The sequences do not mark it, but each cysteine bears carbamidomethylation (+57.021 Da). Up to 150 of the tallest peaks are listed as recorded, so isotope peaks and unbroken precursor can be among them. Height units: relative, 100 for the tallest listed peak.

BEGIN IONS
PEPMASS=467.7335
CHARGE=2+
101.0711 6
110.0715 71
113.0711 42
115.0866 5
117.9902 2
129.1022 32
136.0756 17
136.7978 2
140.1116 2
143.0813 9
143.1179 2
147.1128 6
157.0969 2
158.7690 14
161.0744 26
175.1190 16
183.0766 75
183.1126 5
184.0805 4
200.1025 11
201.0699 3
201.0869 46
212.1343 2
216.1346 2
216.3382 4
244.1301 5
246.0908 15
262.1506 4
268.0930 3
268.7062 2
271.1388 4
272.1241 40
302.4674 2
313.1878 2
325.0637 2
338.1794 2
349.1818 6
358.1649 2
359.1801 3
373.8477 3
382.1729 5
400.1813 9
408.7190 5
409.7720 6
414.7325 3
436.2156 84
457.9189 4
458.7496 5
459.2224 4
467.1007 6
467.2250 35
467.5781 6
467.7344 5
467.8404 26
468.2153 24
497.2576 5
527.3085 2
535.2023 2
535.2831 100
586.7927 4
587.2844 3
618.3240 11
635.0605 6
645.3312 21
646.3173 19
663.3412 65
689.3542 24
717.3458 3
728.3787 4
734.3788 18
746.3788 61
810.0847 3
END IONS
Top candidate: (ac)-SAAQVSSSR
Probability correct: 0.99
Mods: acetylation on the N-terminus
Formula: C36H63N13O16
Calculated monoisotopic mass: 933.4516 Da
Precursor mass error: +0.9 ppm
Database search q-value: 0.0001
Source protein: Probable E3 ubiquitin-protein ligase IRF2BPL (IRF2BPL, Q9H1B7)
Position in protein: 2-10
Organism: Homo sapiens
Neutral mass: 933.452 Da
Order taken from the database: S1-A2
Labelled peaks:
101.0711 → Imm-Q
115.0866 → int(AA-CO)
143.0813 → int(AA)
175.1190 → y(1)
183.0766 → b(2)-H2O
184.0805 → b(2)-H2O M+1
200.1025 → int(AQ)
201.0869 → b(2)
244.1301 → a(3)
262.1506 → y(2)
271.1388 → int(AAQ)
272.1241 → b(3)
349.1818 → y(3)
359.1801 → y(7)-NH3++
382.1729 → b(4)-H2O
400.1813 → b(4)
436.2156 → y(4)
459.2224 → parent-NH3++
467.7344 → parent++
535.2831 → y(5)
645.3312 → y(6)-H2O
646.3173 → y(6)-NH3
663.3412 → y(6)
717.3458 → y(7)-NH3
734.3788 → y(7)

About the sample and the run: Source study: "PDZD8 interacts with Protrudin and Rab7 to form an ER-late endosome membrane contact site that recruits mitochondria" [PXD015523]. The sample is from Homo sapiens. The sample: strain: HCT116; material: cells; treatment: DSP crosslinking; extract: immunoprecipitation, on-bead tryptic digest. Protease for the digest: trypsin. These spectra were measured on Q Exactive Plus. Fragment m/z values are singly charged equivalents where a charge could be assigned, and as recorded otherwise.